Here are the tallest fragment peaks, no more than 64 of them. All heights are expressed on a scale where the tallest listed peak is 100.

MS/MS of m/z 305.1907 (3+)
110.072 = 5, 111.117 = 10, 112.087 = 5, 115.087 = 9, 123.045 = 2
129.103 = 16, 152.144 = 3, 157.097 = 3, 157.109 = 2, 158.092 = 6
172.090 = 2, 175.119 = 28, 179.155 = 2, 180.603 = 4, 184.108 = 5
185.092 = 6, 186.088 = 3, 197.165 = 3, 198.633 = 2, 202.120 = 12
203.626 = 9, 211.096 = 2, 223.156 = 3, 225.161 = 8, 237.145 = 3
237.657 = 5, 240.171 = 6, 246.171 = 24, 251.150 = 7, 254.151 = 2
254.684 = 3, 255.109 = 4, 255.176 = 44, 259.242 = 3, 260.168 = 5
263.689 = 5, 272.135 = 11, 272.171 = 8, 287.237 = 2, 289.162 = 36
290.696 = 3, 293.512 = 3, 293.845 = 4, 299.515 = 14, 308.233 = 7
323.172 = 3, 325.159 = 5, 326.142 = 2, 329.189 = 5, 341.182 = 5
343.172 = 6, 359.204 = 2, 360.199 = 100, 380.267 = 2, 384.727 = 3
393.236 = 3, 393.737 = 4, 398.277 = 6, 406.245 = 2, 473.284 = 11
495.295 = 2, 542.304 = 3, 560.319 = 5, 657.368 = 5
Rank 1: KKPSLANR (firm)
PTMs: none | Molecular formula: C39H72N14O11 | Calculated mass: 912.5505 Da | Precursor mass error: -0.2 ppm | Intensity explained: 54% | Bond coverage: 7 of 7 | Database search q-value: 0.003 | From protein: Large ribosomal subunit protein bL17 (rplQ, Q2SU54) | Neutral mass: 912.550 Da | Termini: one end was not made by the enzyme
Peaks accounted for:
mz,ion
112.087,imm(R-NH3)
129.103,b2++
157.097,internal PS-CO
157.109,y1-H2O
158.092,y1-NH3
172.090,y3-NH3++
175.119,y1
180.603,y3++
185.092,internal PS
186.088,internal AN
237.145,y4++
240.171,b2-NH3
272.135,y2-NH3
289.162,y2
299.515,p-NH3+++
329.189,y6++
343.172,y3-NH3
360.199,y3
393.236,y7++
473.284,y4
542.304,y5-H2O
560.319,y5
657.368,y6

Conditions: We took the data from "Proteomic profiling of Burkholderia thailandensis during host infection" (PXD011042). Species listed for the study: Homo sapiens and Burkholderia thailandensis. Sample conditions: extract: total lysate (input); fraction: gel band 10. Enzymatic digestion was performed using trypsin. Measurements were performed with Q Exactive as the instrument.